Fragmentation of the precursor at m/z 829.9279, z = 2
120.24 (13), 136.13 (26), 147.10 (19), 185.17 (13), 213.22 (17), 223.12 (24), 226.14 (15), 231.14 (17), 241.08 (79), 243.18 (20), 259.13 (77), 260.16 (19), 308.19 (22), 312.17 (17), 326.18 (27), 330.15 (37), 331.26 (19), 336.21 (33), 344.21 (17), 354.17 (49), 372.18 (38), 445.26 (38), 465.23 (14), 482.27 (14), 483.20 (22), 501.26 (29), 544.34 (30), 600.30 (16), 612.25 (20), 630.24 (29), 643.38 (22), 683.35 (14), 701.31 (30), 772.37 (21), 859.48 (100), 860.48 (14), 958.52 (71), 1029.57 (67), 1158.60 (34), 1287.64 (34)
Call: [+42.0106]-ESIEEAVSEVVNALK
Confidence: 85%
Mods: acetylation on the N-terminus
Elemental formula: C71H119N17O28
Theoretical neutral mass: 1657.8410 Da
Error: +0.1 ppm
Neutral mass: 1657.841 Da
Order not shown by the fragments: E1-S2
Ion assignments:
120.24 13 unassigned
136.13 26 unassigned
147.10 19 y1
185.17 13 unassigned
213.22 17 unassigned
223.12 24 unassigned
226.14 15 unassigned
231.14 17 a2
241.08 79 b2-H2O
243.18 20 y2-NH3
259.13 77 b2
260.16 19 y2
308.19 22 unassigned
312.17 17 unassigned
326.18 27 unassigned
330.15 37 unassigned
331.26 19 y3
336.21 33 unassigned
344.21 17 a3
354.17 49 b3-H2O
372.18 38 b3
445.26 38 y4
465.23 14 unassigned
482.27 14 unassigned
483.20 22 b4-H2O
501.26 29 b4
544.34 30 y5
600.30 16 unassigned
612.25 20 b5-H2O
630.24 29 b5
643.38 22 y6
683.35 14 b6-H2O
701.31 30 b6
772.37 21 y7
859.48 100 y8
860.48 14 y8 13C
958.52 71 y9
1029.57 67 y10
1158.60 34 y11
1287.64 34 y12

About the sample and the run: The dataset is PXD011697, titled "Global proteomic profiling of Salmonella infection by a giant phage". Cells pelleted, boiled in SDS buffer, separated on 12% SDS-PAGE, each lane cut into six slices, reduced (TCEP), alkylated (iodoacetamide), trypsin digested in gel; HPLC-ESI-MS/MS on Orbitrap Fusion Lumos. Recorded for this sample: organism: Salmonella enterica serovar Typhimurium; material: cells; medium: M9CA medium with glucose. Enzymatic digestion was performed using trypsin. Measurements were performed with Orbitrap Fusion Lumos as the instrument. MS2 resolution: low (0.5 m/z tolerance).